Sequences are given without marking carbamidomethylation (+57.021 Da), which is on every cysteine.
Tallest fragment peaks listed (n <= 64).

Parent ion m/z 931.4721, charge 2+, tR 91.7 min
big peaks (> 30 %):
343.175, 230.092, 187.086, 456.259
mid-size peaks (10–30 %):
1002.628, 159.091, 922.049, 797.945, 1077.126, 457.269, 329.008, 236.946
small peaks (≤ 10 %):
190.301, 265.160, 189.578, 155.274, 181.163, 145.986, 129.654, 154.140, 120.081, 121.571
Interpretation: WDGEPM(+15.99)QGLLQRFLR, 0.60
Neutral mass: 1860.930 Da
Fragment assignments: 120.081 imm. F; 159.091 imm. W; 1002.628 y(8)

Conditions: Sampled organism(s): Homo sapiens. Digested with trypsin. The peptide ions were fragmented by HCD; the mass spectrometer was Q Exactive.